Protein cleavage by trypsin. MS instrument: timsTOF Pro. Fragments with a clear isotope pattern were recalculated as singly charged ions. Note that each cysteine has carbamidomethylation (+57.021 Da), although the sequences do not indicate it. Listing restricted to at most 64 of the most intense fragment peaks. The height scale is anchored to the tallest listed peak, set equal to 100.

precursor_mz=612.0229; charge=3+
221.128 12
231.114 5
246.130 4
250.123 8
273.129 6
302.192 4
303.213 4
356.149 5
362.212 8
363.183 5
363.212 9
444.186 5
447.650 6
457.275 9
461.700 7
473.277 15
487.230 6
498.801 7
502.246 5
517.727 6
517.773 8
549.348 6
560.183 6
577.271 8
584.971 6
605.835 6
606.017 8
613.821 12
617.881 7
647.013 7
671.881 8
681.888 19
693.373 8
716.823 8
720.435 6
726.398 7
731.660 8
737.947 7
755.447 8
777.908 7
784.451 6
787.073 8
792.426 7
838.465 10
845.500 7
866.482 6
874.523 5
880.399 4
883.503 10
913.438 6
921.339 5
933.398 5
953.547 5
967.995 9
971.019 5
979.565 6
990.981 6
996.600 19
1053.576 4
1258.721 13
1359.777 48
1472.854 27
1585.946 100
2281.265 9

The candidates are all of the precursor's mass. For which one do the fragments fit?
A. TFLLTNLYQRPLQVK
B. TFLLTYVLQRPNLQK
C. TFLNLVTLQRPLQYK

B, namely TFLLTYVLQRPNLQK. Compare the matched b and y ions: 5 for A, 10 for B and 3 for C.

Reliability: secure, 99%
Explained peaks:
- 221.128: a2
- 231.114: b2-H2O
- 362.212: b3
- 457.275: b4-H2O
- 498.801: y8++
- 606.017: precursor-H2O+++
- 671.881: y11-NH3++
- 755.447: y6
- 838.465: b7
- 866.482: y7-NH3
- 883.503: y7
- 979.565: y8-NH3
- 996.600: y8
- 1258.721: y10
- 1359.777: y11
- 1472.854: y12
- 1585.946: y13